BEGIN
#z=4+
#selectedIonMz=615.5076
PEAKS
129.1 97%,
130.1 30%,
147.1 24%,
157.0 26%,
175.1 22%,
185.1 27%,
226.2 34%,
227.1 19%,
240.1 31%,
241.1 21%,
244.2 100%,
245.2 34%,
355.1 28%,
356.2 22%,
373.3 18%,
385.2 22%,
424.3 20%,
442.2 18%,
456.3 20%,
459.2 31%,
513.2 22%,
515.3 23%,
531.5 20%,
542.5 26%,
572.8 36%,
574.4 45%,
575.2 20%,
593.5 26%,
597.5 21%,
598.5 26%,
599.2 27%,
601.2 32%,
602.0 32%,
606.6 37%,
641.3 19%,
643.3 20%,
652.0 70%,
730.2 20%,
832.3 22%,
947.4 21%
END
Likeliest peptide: QKSDAEEDGVTGS(ph)QDEEDSKPK [0.85]; or QKSDAEEDGVT(ph)GSQDEEDSKPK [0.10]
These differ only in where the modification sits.
PTMs: phosphorylation on S13; Calculated mass: 2458.0021 Da; Precursor mass error: -0.3 ppm; Share of listed intensity explained: 47%; Organism: Mus musculus; Neutral mass: 2458.001 Da
Assignments (top candidate): y1-H2O or b2++ = 129.1, y1 = 147.1, y2-H2O = 226.2, b2-NH3 = 240.1, y2 = 244.2, b4-NH3 or y4-NH3 = 442.2, y4 or b4 = 459.2, b5-NH3 = 513.2, y5 = 574.4, y5 13C = 575.2, b6-H2O or y11-H2O++ = 641.3, y12-H3PO4++ = 652.0, y14-H3PO4++ = 730.2, y7 = 832.3, y8 = 947.4

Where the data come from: Species: Mus musculus. Conditions of this sample: material: spinal cord lysate; extract: SDS-PAGE gel slice, in-gel trypsin digest. The experiment used Orbitrap Fusion Lumos as its mass spectrometer. Fragment tolerance: 0.5 m/z.